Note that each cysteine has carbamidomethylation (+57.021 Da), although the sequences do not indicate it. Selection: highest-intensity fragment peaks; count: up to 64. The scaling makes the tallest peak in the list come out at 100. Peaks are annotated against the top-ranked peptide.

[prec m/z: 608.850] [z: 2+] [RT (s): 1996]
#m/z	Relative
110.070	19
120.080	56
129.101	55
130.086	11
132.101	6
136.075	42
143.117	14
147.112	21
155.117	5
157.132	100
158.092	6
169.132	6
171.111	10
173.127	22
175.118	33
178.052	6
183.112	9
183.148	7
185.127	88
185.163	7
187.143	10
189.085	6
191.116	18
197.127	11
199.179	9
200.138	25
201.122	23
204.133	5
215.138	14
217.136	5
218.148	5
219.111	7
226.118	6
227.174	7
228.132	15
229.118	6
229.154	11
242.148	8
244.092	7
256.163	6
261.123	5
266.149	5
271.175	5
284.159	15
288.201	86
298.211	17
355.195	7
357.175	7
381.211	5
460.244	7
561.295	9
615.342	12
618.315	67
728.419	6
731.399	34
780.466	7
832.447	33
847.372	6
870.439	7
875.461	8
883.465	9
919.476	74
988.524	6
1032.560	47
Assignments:
LG-CO internal 143.117
a2 157.132
y1-NH3 158.092
LG internal 171.111
LS-CO internal 173.127
y1 175.118
LS-H2O internal 183.112
b2 185.127
TL-CO internal 187.143
ST internal 189.085
TL-H2O internal 197.127
IL-CO internal 199.179
LS internal 201.122
TL internal 215.138
IL internal 227.174
DI internal 229.118
y2-NH3 271.175
y2 288.201
b3 298.211
y4 460.244
y5 561.295
y6 618.315
y7 731.399
y8 832.447
y9 919.476
y10 1032.560
Top hit: AILSTLGTGDIR
Confidence: confident, 99%
Next best: none
Formula: C52H93N15O18
Monoisotopic mass: 1215.6823 Da
Explained intensity: 62%
Cleavages seen: 9 of 11
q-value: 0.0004
Neutral mass: 1215.685 Da
Order not shown by the fragments: A1-I2, G9-D10

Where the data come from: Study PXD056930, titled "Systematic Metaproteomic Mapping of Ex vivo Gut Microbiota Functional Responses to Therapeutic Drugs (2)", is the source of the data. Ex vivo fecal microbiota cultured with drugs; proteins trypsin-digested; label-free nanoLC-MS/MS on C18 tip column, 1 h gradient, Orbitrap Exploris 480, DDA top-15 HCD. Peptides were generated by digestion with trypsin. Peptides were fragmented with HCD and the spectra were recorded on Orbitrap Exploris 480.